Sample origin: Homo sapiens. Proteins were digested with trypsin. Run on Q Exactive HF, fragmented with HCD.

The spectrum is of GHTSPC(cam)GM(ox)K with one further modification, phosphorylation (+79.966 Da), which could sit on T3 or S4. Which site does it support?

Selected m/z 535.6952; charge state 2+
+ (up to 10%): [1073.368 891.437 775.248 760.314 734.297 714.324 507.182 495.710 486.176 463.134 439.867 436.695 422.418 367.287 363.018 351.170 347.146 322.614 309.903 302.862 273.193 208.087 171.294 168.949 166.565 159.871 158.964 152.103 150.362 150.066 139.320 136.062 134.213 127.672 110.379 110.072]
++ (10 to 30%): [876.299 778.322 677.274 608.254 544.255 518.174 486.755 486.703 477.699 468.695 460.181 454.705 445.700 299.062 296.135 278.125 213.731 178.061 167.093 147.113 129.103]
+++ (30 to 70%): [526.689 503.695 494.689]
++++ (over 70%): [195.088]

Position of the modification: S4. Written out: GHTS(ph)PC(cam)GM(ox)K. Ion evidence (b3 at 296.135 and y6 at 775.248) fits S4, not T3.

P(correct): 99%
Annotation: y1 +K (147.113), y3 +GM(ox) (351.170), y5 +PC(cam) (608.254), y6 +S(ph) (775.248), y7 +T (876.299), y8²⁺ +H (507.182), b2 +GH (195.088), b3 +T (296.135), b4 +S(ph) (463.134), y1-H2O (129.103), y5-CH4SO (544.255), y6-H3PO4 (677.274), y7-H3PO4 (778.322), b3-H2O (278.125), a2 (167.093), prec-H3PO4²⁺ (486.703), prec-CH4SO²⁺ (503.695), prec-H2O²⁺ (526.689), imm. H (110.072)